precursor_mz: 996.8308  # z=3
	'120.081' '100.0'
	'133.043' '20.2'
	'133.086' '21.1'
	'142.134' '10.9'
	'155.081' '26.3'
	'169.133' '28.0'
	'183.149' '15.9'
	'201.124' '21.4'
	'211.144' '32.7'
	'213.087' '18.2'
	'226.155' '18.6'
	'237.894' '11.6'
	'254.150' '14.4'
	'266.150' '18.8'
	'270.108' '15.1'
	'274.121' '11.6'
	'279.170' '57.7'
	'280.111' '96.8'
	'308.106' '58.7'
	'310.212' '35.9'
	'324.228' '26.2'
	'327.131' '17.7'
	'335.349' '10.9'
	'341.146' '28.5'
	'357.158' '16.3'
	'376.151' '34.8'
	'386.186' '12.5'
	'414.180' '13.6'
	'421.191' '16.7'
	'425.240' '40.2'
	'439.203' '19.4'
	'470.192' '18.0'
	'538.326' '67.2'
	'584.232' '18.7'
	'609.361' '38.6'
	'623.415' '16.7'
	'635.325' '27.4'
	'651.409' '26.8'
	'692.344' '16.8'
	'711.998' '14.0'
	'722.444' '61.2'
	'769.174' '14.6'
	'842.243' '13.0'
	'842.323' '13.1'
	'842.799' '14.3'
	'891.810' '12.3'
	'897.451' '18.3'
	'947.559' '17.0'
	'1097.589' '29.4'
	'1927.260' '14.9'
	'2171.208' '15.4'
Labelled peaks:
279.170 → y2 +FL
439.203 → y3 +C(+57.02)
635.325 → y5 +PV
692.344 → y6 +G
211.144 → b2 +LP
324.228 → b3 +I
538.326 → b5 +VD
651.409 → b6 +I
722.444 → b7 +A
1097.589 → b10 +PYD
421.191 → y3-H2O
183.149 → a2
623.415 → a6
254.150 → int(GPV)
270.108 → int(GPD)
310.212 → int(PIV)
327.131 → int(GGPD)
341.146 → int(PDQ)
357.158 → int(PVC(+57.02))
376.151 → int(PYD)
414.180 → int(GPVC(+57.02))
425.240 → int(PIVD)
470.192 → int(PDQE)
609.361 → int(PIVDIA)
120.081 → imm(F)
133.043 → imm(C(cam))
Call: LPIVDIAPYDIGGPDQEFGADIGPVC(+57.02)FL
Probability correct: 90%
Chemical formula: C138H206N30O42S
Calculated mass: 2987.4627 Da
Bond coverage: 10 of 27
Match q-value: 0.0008
Neutral mass: 2987.471 Da

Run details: For digestion, trypsin was used. Spectra were acquired on Q Exactive.